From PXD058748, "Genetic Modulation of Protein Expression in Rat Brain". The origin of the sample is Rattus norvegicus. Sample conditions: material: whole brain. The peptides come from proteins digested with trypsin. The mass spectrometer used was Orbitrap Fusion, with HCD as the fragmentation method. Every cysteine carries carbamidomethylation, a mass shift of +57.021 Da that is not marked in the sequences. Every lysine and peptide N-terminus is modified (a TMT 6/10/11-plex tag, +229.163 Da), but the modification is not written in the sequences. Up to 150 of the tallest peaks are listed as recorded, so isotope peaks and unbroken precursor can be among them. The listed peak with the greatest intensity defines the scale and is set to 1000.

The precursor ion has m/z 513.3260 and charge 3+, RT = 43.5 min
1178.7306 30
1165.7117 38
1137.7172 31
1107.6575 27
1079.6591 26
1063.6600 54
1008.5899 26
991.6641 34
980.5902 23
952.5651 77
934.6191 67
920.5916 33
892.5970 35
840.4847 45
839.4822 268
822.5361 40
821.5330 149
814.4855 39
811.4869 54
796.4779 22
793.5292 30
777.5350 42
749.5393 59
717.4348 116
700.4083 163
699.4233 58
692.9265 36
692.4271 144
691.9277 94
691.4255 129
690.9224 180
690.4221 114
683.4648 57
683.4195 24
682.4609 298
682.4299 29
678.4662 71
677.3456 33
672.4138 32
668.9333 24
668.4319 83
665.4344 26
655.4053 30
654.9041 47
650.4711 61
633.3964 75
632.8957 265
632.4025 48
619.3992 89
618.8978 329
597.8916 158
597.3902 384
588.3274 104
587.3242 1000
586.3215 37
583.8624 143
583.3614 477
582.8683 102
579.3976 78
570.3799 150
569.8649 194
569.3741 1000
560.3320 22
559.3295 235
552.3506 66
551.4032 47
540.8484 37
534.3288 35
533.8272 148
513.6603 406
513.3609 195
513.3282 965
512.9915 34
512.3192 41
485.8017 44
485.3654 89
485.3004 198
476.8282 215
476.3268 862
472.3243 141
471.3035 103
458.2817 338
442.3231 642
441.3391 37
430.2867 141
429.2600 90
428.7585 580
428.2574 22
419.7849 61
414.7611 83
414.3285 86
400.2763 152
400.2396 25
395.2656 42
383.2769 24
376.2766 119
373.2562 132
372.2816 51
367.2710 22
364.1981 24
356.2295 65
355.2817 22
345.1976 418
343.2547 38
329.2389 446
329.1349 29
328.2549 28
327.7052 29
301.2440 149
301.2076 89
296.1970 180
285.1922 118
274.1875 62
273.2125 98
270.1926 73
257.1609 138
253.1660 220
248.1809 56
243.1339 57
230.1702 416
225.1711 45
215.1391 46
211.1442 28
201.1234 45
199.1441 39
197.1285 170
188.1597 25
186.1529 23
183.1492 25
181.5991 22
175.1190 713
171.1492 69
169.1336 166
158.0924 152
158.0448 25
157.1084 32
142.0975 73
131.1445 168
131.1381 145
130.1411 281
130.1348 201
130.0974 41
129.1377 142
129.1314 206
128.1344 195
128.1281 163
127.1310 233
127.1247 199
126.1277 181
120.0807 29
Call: DLEIRIPVVVR
P(correct): 0.99
Mods: only the fixed ones
Precursor error: +0.5 ppm
Share of listed intensity explained: 72%
Bond coverage: 10 of 10
Species: Rattus norvegicus
Neutral mass: 1536.956 Da
Fragment annotation:
126.1277	tag reporter
127.1247	tag reporter
127.1310	tag reporter
128.1281	tag reporter
128.1344	tag reporter
129.1314	tag reporter
129.1377	tag reporter
130.1348	tag reporter
130.1411	tag reporter
131.1381	tag reporter
131.1445	tag reporter
157.1084	y1-H2O
158.0924	y1-NH3
169.1336	int(PV-CO)
171.1492	int(VV-CO)
175.1190	y1
183.1492	int(IP-CO)
197.1285	int(PV)
199.1441	int(VV)
211.1442	int(IP)
215.1391	int(LE-CO)
230.1702	intact tag
243.1339	int(LE)
257.1609	y2-NH3
270.1926	int(IR)
274.1875	y2
285.1922	y5^2+
296.1970	int(PVV)
345.1976	b1
356.2295	y3-NH3
373.2562	y3
383.2769	int(IRI)
395.2656	int(PVVV)
419.7849	y7^2+
428.7585	b5^2+
429.2600	b5^2+ 13C
430.2867	a2
458.2817	b2
472.3243	y4
476.3268	y8^2+
476.8282	y8^2+ 13C
485.3004	b6^2+
485.8017	b6^2+ 13C
512.3192	int(LEIR)
513.3282	precursor^3+
513.6603	precursor^3+ 13C
533.8272	b7^2+
534.3288	b7^2+ 13C
540.8484	y9^2+
552.3506	y5-NH3
559.3295	a3
560.3320	a3 13C
569.3741	y5
570.3799	y5 13C
583.3614	b8^2+
583.8624	b8^2+ 13C
587.3242	b3
588.3274	b3 13C
597.3902	y10^2+
597.8916	y10^2+ 13C
632.8957	b9^2+
633.3964	b9^2+ 13C
665.4344	y6-NH3
672.4138	a4
682.4299	b10^2+
682.4609	y6
683.4648	y6 13C
700.4083	b4
821.5330	y7-NH3
822.5361	y7-NH3 13C
839.4822	b5-NH3
840.4847	b5-NH3 13C
934.6191	y8-NH3
952.5651	b6-NH3
1063.6600	y9-NH3
1137.7172	a8
1165.7117	b8